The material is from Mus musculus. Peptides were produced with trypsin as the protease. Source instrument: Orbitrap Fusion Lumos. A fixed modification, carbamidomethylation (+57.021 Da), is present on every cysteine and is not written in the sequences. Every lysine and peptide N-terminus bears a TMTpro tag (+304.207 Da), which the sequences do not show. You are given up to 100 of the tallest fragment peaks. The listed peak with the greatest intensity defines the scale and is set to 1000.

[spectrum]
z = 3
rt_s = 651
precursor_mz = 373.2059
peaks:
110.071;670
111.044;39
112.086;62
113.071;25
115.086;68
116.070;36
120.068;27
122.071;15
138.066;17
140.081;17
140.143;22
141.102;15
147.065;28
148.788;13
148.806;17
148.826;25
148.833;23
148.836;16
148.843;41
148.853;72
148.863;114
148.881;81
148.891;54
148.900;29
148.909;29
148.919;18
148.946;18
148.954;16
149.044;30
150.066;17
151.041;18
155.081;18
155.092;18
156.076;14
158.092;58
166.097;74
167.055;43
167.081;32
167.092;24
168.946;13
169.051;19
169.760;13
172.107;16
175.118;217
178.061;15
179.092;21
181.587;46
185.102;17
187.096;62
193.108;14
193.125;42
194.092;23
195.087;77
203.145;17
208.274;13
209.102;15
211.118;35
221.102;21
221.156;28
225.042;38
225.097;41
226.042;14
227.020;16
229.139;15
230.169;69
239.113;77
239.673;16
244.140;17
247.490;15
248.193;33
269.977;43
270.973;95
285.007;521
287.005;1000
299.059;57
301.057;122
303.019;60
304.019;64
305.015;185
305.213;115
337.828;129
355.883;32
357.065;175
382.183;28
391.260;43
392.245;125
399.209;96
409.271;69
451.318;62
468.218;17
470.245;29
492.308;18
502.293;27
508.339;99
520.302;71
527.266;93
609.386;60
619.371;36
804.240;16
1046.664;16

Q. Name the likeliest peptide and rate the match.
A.
1) SQAGASHR: 99%

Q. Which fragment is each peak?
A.
- y1, 175.118
- y3, 399.209
- y4, 470.245
- y5, 527.266
- b1, 392.245
- b2, 520.302
- y1-NH3, 158.092
- y3-NH3, 382.183
- b2-H2O, 502.293
- a2, 492.308
- immonium H, 110.071
- immonium R-NH3, 112.086
- cleaved tag, 305.213

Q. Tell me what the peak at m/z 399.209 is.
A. You are looking at y3 at m/z 399.209, which corresponds to the last 3 residues (SHR), charge 1+.

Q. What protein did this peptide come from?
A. Protein RRP5 homolog (Pdcd11, Q6NS46), residues 1730 to 1737.

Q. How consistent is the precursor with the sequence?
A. The calculated m/z is 373.2060, so the error is -0.2 ppm.